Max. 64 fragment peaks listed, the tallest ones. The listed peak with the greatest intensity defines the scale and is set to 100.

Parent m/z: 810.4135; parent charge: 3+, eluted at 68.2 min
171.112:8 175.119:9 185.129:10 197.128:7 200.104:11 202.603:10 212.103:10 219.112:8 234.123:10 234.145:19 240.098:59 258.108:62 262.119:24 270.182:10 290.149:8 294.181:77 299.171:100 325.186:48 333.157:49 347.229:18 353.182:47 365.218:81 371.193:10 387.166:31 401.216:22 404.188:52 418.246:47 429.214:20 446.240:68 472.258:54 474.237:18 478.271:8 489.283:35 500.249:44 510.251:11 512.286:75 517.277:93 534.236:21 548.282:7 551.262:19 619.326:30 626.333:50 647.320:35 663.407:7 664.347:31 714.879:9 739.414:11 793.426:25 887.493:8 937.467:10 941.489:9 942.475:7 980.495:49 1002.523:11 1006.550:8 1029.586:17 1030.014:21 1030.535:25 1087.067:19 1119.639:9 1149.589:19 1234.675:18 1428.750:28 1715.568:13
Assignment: EQIVSTDEVGHDLTTVNLMLSK
Certainty: 90%
PTMs: none
Calculated mass: 2428.2156 Da
Mass error: +1.3 ppm
Share of listed intensity explained: 24%
Backbone bonds with an ion: 10 of 21
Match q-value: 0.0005
From protein: Spectrin beta chain (beta-Spec, Q00963)
Location: 655-676
Taxon: Drosophila melanogaster
Residues whose order the peaks leave open: E1-Q2, S5-V9, G10-H11, T14-L18, S21-K22
Peak labels:
234.145 → y2
240.098 → b2-H2O
258.108 → b2
347.229 → y3
353.182 → b3-H2O
371.193 → b3
472.258 → internal-NLML
478.271 → y4
714.879 → y13^2+
887.493 → y8-H2O
980.495 → y18^2+
1006.550 → y9
1030.014 → y19^2+
1119.639 → y10
1234.675 → y11
1428.750 → y13

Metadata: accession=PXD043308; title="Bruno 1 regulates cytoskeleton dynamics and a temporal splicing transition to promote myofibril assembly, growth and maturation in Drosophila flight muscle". The sample originates from Drosophila melanogaster. Recorded for this sample: material: flight muscle. enzyme=trypsin. Instrument: Q Exactive HF; fragmentation: HCD.